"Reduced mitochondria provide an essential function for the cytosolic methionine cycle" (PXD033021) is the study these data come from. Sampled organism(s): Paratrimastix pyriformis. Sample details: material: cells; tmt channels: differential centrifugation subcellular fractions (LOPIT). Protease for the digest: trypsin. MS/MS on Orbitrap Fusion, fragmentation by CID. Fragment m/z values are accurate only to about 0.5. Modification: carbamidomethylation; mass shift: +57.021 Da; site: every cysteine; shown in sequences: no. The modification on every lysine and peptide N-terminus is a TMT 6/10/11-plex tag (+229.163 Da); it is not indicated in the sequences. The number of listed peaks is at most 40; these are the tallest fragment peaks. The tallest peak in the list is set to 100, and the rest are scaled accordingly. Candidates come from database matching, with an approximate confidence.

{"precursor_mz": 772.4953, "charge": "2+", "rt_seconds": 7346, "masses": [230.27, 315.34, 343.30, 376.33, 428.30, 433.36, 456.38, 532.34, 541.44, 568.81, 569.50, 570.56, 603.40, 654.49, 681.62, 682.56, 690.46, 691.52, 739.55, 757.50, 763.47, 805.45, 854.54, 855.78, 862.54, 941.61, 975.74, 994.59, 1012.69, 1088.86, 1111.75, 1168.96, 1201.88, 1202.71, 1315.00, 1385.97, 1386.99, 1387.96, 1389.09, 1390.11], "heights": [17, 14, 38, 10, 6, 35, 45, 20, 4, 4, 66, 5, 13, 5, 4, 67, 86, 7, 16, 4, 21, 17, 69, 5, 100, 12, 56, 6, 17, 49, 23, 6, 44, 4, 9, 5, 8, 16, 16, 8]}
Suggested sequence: IILLGDSAVGK
Estimated probability: 0.50
Runners-up: LLLIGDSAVGK, 0.50
The sequence fits with Ile and with Leu.
Explained peaks for the leading candidate:
  315.34 a1
  343.30 b1
  376.33 y1
  428.30 a2
  433.36 y2
  456.38 b2
  532.34 y3
  541.44 a3
  569.50 b3
  570.56 b3+i
  603.40 y4
  654.49 a4
  682.56 b4
  690.46 y5
  691.52 y5+i
  739.55 b5
  763.47 precursor-18^2
  805.45 y6
  854.54 b6
  862.54 y7
  941.61 b7
  975.74 y8
  994.59 b8-18
  1012.69 b8
  1088.86 y9
  1111.75 b9
  1168.96 b10
  1201.88 y10
  1202.71 y10+i